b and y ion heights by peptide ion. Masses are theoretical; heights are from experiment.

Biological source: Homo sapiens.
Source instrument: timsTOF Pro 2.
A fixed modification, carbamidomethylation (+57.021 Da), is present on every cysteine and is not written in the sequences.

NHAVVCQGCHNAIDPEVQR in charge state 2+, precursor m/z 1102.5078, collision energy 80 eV
x 628.3413 | rel 100 | ann y5
x 323.1462 | rel 91 | ann b3
x 252.1091 | rel 41 | ann b2
x 422.2146 | rel 36 | ann b4
x 743.3682 | rel 23 | ann y6
x 1041.5323 | rel 19 | ann y9
x 402.2459 | rel 18 | ann y3
x 1163.4833 | rel 18 | ann b10
x 681.3137 | rel 17 | ann b6
x 1523.7019 | rel 16 | ann y13
x 1026.4244 | rel 16 | ann b9
x 1576.6743 | rel 16 | ann b14
x 1952.9065 | rel 16 | ann y17
x 175.1190 | rel 15 | ann y1
x 1395.6434 | rel 15 | ann y12
x 521.2831 | rel 13 | ann b5
x 1277.5262 | rel 12 | ann b11
x 856.4523 | rel 11 | ann y7
x 1461.6475 | rel 11 | ann b13
x 809.3723 | rel 10 | ann b7
x 1178.5913 | rel 8 | ann y10
x 866.3937 | rel 6 | ann b8
x 1348.5634 | rel 6 | ann b12
x 303.1775 | rel 6 | ann y2
x 1683.7325 | rel 3 | ann y14
x 1782.8010 | rel 3 | ann y15
x 927.4894 | rel 2 | ann y8

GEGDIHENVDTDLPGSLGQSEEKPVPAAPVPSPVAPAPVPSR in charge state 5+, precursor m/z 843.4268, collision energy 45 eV
x 723.4148 | rel 100 | ann y7
x 175.1190 | rel 79 | ann y1
x 609.2627 | rel 74 | ann b6
x 626.3621 | rel 62 | ann y6
x 187.0713 | rel 60 | ann b2
x 794.4519 | rel 54 | ann y8
x 180.1055 | rel 51 | ann y3++
x 555.3250 | rel 48 | ann y5
x 990.5731 | rel 46 | ann y10
x 1174.6578 | rel 44 | ann y12
x 359.2037 | rel 43 | ann y3
x 775.3419 | rel 34 | ann b15++
x 472.2038 | rel 33 | ann b5
x 539.3062 | rel 33 | ann y11++
x 893.5203 | rel 31 | ann y9
x 738.3053 | rel 30 | ann b7
x 1077.6051 | rel 27 | ann y11
x 359.1198 | rel 27 | ann b4
x 1282.5182 | rel 27 | ann b12
x 1066.4436 | rel 26 | ann b10
x 1273.7263 | rel 24 | ann y13
x 852.3483 | rel 22 | ann b8
x 951.4166 | rel 22 | ann b9
x 458.2722 | rel 21 | ann y4
x 1370.7791 | rel 15 | ann y14
x 1395.6023 | rel 13 | ann b13
x 903.5173 | rel 10 | ann y19++

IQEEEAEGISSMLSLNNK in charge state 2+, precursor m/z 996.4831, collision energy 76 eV
x 629.2777 | rel 100 | ann b5
x 575.3148 | rel 84 | ann y5
x 1750.8164 | rel 81 | ann y16
x 906.4713 | rel 68 | ann y8
x 1292.6515 | rel 61 | ann y12
x 242.1499 | rel 53 | ann b2
x 1163.6089 | rel 48 | ann y11
x 829.3574 | rel 47 | ann b7
x 993.5034 | rel 40 | ann y9
x 1492.7312 | rel 31 | ann y14
x 999.4630 | rel 15 | ann b9

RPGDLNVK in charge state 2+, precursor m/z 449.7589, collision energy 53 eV
x 426.2096 | rel 100 | ann b4
x 246.1812 | rel 38 | ann y2
x 653.3365 | rel 38 | ann b6
x 254.1611 | rel 37 | ann b2
x 311.1826 | rel 33 | ann b3
x 752.4050 | rel 27 | ann b7
x 539.2936 | rel 26 | ann b5
x 588.3351 | rel 23 | ann y5
x 473.3082 | rel 9 | ann y4

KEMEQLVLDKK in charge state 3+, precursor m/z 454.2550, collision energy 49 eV
x 390.2347 | rel 100 | ann y3
x 275.2078 | rel 71 | ann y2
x 646.2865 | rel 70 | ann b5
x 602.3872 | rel 69 | ann y5
x 258.1448 | rel 67 | ann b2
x 389.1853 | rel 65 | ann b3
x 715.4713 | rel 63 | ann y6
x 759.3705 | rel 63 | ann b6
x 503.3188 | rel 31 | ann y4
x 518.2279 | rel 27 | ann b4

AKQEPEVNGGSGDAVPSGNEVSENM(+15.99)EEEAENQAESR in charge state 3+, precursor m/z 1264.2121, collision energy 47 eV
x 782.4043 | rel 100 | ann b7
x 262.1510 | rel 97 | ann y2
x 704.3322 | rel 92 | ann y6
x 904.4119 | rel 79 | ann y8
x 391.1936 | rel 78 | ann y3
x 1552.6180 | rel 74 | ann y13
x 328.1979 | rel 71 | ann b3
x 1261.5328 | rel 71 | ann y23++
x 1033.4545 | rel 70 | ann y9
x 457.2405 | rel 66 | ann b4
x 175.1190 | rel 62 | ann y1
x 1291.5397 | rel 61 | ann y11
x 590.2892 | rel 58 | ann y5
x 683.3359 | rel 57 | ann b6
x 1176.4801 | rel 56 | ann y21++
x 1177.0305 | rel 56 | ann b24++
x 1438.5751 | rel 55 | ann y12
x 1768.6926 | rel 55 | ann y15
x 1162.4971 | rel 51 | ann y10
x 833.3748 | rel 48 | ann y7
x 462.2307 | rel 30 | ann y4
x 1867.7610 | rel 29 | ann y16
x 1439.6761 | rel 18 | ann b15

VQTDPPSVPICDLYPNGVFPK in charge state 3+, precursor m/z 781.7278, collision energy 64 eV
x 758.4196 | rel 100 | ann y7
x 824.4149 | rel 94 | ann b8
x 1309.6245 | rel 83 | ann y11
x 921.4829 | rel 59 | ann y8
x 725.3464 | rel 46 | ann b7
x 444.2089 | rel 44 | ann b4
x 921.4677 | rel 43 | ann b9
x 1034.5669 | rel 40 | ann y9
x 461.2451 | rel 37 | ann y8++
x 244.1656 | rel 33 | ann y2
x 661.3668 | rel 32 | ann y6
x 391.2340 | rel 31 | ann y3
x 760.3843 | rel 31 | ann y13++
x 809.9185 | rel 31 | ann y14++
x 228.1343 | rel 28 | ann b2
x 541.2617 | rel 26 | ann b5
x 950.4873 | rel 26 | ann y17++
x 379.7134 | rel 25 | ann y7++
x 1422.7086 | rel 23 | ann y12
x 1519.7614 | rel 22 | ann y13
x 1149.5939 | rel 21 | ann y10
x 1034.5516 | rel 18 | ann b10
x 1309.6093 | rel 12 | ann b12
x 1422.6934 | rel 12 | ann b13
x 1585.7567 | rel 11 | ann b14
x 547.3239 | rel 5 | ann y5

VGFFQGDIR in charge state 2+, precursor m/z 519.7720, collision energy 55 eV
x 288.2030 | rel 100 | ann y2
x 588.3100 | rel 29 | ann y5
x 735.3784 | rel 27 | ann y6
x 939.4683 | rel 22 | ann y8
x 460.2514 | rel 18 | ann y4
x 175.1190 | rel 10 | ann y1
x 882.4468 | rel 7 | ann y7
x 403.2299 | rel 6 | ann y3
x 304.1656 | rel 6 | ann b3
x 579.2925 | rel 3 | ann b5
x 864.4250 | rel 1 | ann b8